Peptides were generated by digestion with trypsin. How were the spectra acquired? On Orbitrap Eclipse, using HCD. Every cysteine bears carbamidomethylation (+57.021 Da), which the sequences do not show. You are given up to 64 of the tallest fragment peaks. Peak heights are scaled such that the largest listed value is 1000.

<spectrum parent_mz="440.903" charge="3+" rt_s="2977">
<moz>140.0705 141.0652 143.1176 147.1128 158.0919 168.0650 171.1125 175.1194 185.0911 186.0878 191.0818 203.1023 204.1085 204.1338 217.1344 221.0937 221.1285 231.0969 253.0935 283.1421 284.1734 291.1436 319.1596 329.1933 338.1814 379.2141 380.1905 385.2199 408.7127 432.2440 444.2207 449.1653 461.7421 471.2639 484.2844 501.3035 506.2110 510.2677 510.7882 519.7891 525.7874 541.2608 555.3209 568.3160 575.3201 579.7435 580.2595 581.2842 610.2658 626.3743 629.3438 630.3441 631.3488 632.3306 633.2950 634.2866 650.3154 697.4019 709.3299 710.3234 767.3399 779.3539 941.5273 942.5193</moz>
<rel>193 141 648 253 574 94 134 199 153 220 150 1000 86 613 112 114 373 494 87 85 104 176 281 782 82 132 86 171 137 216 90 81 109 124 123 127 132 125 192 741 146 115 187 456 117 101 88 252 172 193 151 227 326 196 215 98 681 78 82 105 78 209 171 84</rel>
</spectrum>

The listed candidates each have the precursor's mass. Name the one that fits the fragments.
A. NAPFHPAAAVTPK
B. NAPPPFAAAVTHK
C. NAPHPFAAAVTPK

B; NAPPPFAAAVTHK. Ion types: b and y; matched: 5 for A, 14 for B and 5 for C.

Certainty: very high, 99%
Annotation: 147.1128 is y(1) | 284.1734 is y(2) | 385.2199 is y(3) | 484.2844 is y(4) | 555.3209 is y(5) | 626.3743 is y(6) | 697.4019 is y(7) | 941.5273 is y(9) | 471.2639 is y(9)²⁺ | 519.7891 is y(10)²⁺ | 568.3160 is y(11)²⁺ | 379.2141 is y(11)³⁺ | 186.0878 is b(2) | 283.1421 is b(3) | 380.1905 is b(4) | 510.7882 is y(10)-H2O²⁺ | 158.0919 is a(2) | 338.1814 is internal VTH | 510.2677 is internal PPPFA